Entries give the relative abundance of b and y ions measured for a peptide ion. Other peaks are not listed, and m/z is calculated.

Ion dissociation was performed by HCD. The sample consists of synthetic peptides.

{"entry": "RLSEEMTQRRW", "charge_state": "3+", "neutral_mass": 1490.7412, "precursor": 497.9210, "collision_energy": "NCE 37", "masses": [205.097, 270.192, 357.224, 361.198, 439.227, 486.267, 503.748, 566.282, 611.785, 615.310, 668.327, 746.350], "heights": [10.0, 6.0, 12.0, 12.0, 28.0, 64.0, 14.0, 10.0, 22.0, 100.0, 28.0, 12.0], "ann": ["y1", "b2", "b3", "y2", "y6²⁺", "b4", "y7²⁺", "b9²⁺", "y9²⁺", "b5", "y10²⁺", "b6"]}

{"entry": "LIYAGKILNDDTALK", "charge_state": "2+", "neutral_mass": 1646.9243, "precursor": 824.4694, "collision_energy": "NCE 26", "masses": [147.113, 227.175, 260.197, 331.234, 390.239, 432.282, 461.276, 518.297, 547.309, 565.824, 594.335, 629.854, 646.392, 659.356, 662.336, 694.875, 711.385, 759.476, 767.927, 776.378, 872.560, 889.463, 986.603, 1002.547, 1101.630, 1130.642, 1187.663, 1216.657, 1258.700, 1388.742, 1421.763, 1501.826], "heights": [13.0, 24.0, 12.0, 5.0, 24.0, 20.0, 13.0, 7.0, 12.0, 4.0, 11.0, 19.0, 16.0, 7.0, 7.0, 5.0, 100.0, 28.0, 13.0, 18.0, 13.0, 40.0, 2.0, 41.0, 8.0, 13.0, 31.0, 10.0, 13.0, 6.0, 14.0, 6.0], "ann": ["y1", "b2", "y2", "y3", "b3", "y4", "b4", "b5", "y5", "y10²⁺", "y11²⁺", "y12²⁺", "b6", "b12²⁺", "y6", "b13²⁺", "y13²⁺", "b7", "y14²⁺", "y7", "b8", "y8", "b9", "y9", "b10", "y10", "y11", "b11", "y12", "b13", "y13", "b14"]}

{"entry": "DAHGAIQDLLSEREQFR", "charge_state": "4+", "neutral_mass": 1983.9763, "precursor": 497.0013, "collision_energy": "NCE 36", "masses": [175.119, 322.187, 324.130, 368.198, 381.152, 404.683, 432.720, 450.246, 452.189, 476.236, 532.778, 561.283, 565.273, 579.289, 589.320, 646.833, 693.331, 710.863, 808.358], "heights": [22.0, 2.0, 14.0, 15.0, 26.0, 7.0, 7.0, 11.0, 73.0, 77.0, 100.0, 2.0, 40.0, 8.0, 45.0, 68.0, 8.0, 11.0, 27.0], "ann": ["y1", "y2", "b3", "y5²⁺", "b4", "b8²⁺", "y6²⁺", "y3", "b5", "y7²⁺", "y8²⁺", "b11²⁺", "b6", "y4", "y9²⁺", "y10²⁺", "b7", "y11²⁺", "b8"]}

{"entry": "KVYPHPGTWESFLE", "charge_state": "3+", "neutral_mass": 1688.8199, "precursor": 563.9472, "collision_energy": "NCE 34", "masses": [148.060, 228.171, 261.145, 391.234, 440.737, 533.777, 598.298, 601.777, 624.288, 625.346, 641.814, 715.349, 771.891, 880.468, 968.436, 1202.548, 1282.621], "heights": [100.0, 3.0, 32.0, 5.0, 2.0, 5.0, 12.0, 1.0, 4.0, 11.0, 22.0, 10.0, 2.0, 2.0, 2.0, 2.0, 1.0], "ann": ["y1", "b2", "y2", "b3", "b8²⁺", "b9²⁺", "b10²⁺", "y10²⁺", "y5", "b5", "b11²⁺", "b12²⁺", "b13²⁺", "b8", "y8", "y10", "b11"]}

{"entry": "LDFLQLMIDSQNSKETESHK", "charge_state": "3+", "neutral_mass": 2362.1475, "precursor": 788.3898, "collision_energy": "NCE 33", "masses": [147.113, 229.118, 284.172, 371.204, 376.187, 489.271, 500.246, 601.294, 617.329, 637.802, 695.316, 751.858, 817.378, 858.432, 861.454, 873.920, 937.949, 945.464, 994.491, 1059.506, 1068.026, 1089.565, 1125.539, 1274.597, 1389.624, 1502.708], "heights": [17.0, 59.0, 18.0, 24.0, 100.0, 17.0, 5.0, 22.0, 13.0, 34.0, 40.0, 41.0, 75.0, 12.0, 4.0, 64.0, 28.0, 18.0, 19.0, 24.0, 5.0, 13.0, 3.0, 17.0, 21.0, 9.0], "ann": ["y1", "b2", "y2", "y3", "b3", "b4", "y4", "y5", "b5", "y11²⁺", "y12²⁺", "y13²⁺", "y14²⁺", "y7", "b7", "y15²⁺", "y16²⁺", "y8", "y17²⁺", "y9", "y18²⁺", "b9", "y19²⁺", "y11", "y12", "y13"]}

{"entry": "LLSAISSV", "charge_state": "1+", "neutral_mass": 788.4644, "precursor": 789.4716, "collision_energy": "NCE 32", "masses": [205.118, 227.175, 292.150, 314.207, 385.245, 405.234, 476.271, 498.329, 563.304, 585.361, 672.393], "heights": [12.5, 48.9, 17.0, 38.6, 100.0, 6.8, 1.1, 18.2, 2.3, 5.7, 2.3], "ann": ["y2", "b2", "y3", "b3", "b4", "y4", "y5", "b5", "y6", "b6", "b7"]}

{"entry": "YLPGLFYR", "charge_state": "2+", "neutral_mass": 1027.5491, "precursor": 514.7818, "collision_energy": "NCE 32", "masses": [175.119, 277.155, 338.182, 376.708, 485.251, 598.335, 655.356, 752.409], "heights": [4.0, 8.0, 3.0, 71.0, 14.0, 12.0, 46.0, 100.0], "ann": ["y1", "b2", "y2", "y6²⁺", "y3", "y4", "y5", "y6"]}

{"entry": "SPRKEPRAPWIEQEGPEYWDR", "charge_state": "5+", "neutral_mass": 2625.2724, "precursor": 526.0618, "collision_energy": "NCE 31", "masses": [175.119, 238.616, 290.146, 299.669, 320.148, 341.193, 402.556, 426.246, 433.196, 440.251, 461.706, 461.764, 469.288, 476.225, 483.265, 510.291, 525.951, 568.965, 587.973, 598.331, 603.331, 620.323, 639.289, 659.873, 663.338, 724.394, 768.331, 788.423, 852.944, 865.384, 881.455, 922.405, 994.503, 1051.448], "heights": [34.0, 3.0, 27.0, 2.0, 10.0, 2.0, 20.0, 3.0, 34.0, 10.0, 5.0, 3.0, 2.0, 87.0, 26.0, 3.0, 24.0, 8.0, 10.0, 9.0, 100.0, 1.0, 73.0, 79.0, 2.0, 67.0, 23.0, 22.0, 9.0, 17.0, 23.0, 7.0, 3.0, 2.0], "ann": ["y1", "y3²⁺", "y2", "b5²⁺", "y4²⁺", "b3", "b10³⁺", "b7²⁺", "y6²⁺", "b11³⁺", "y7²⁺", "b8²⁺", "b4", "y3", "b12³⁺", "b9²⁺", "b13³⁺", "b14³⁺", "b15³⁺", "b5", "b10²⁺", "b16³⁺", "y4", "b11²⁺", "b17³⁺", "b12²⁺", "y5", "b13²⁺", "b14²⁺", "y6", "b15²⁺", "y7", "b17²⁺", "y8"]}

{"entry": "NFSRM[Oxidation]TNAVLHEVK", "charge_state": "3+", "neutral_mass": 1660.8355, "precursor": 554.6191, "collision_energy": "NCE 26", "masses": [147.113, 246.181, 262.119, 313.187, 434.193, 469.711, 505.252, 512.283, 625.367, 700.869, 708.838, 724.435, 758.372, 774.404, 795.472, 938.415], "heights": [28.6, 19.0, 14.3, 14.3, 19.0, 28.6, 4.8, 28.6, 61.9, 100.0, 28.6, 33.3, 14.3, 19.0, 14.3, 19.0], "ann": ["y1", "y2", "b2", "y5²⁺", "b7²⁺", "b8²⁺", "b4", "y4", "y5", "y12²⁺", "b12²⁺", "y6", "b13²⁺", "y13²⁺", "y7", "b8"]}

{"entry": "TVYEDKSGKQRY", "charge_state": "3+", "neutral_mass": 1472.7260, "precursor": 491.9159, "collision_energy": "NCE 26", "masses": [201.123, 433.746, 491.259, 555.781, 637.312, 686.846, 738.389], "heights": [10.0, 2.0, 4.0, 6.0, 100.0, 4.0, 1.0], "ann": ["b2", "y7²⁺", "y8²⁺", "y9²⁺", "y10²⁺", "y11²⁺", "y6"]}

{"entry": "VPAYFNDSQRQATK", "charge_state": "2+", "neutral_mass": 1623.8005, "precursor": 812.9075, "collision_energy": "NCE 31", "masses": [147.113, 197.128, 248.160, 268.166, 319.198, 431.229, 447.256, 679.328, 689.331, 714.847, 739.855, 763.373, 818.448, 933.475, 1047.518, 1194.586, 1357.650, 1428.687], "heights": [11.0, 25.0, 12.0, 24.0, 7.0, 10.0, 4.0, 20.0, 6.0, 10.0, 7.0, 100.0, 23.0, 15.0, 29.0, 30.0, 15.0, 18.0], "ann": ["y1", "b2", "y2", "b3", "y3", "b4", "y4", "y11²⁺", "b12²⁺", "y12²⁺", "b13²⁺", "y13²⁺", "y7", "y8", "y9", "y10", "y11", "y12"]}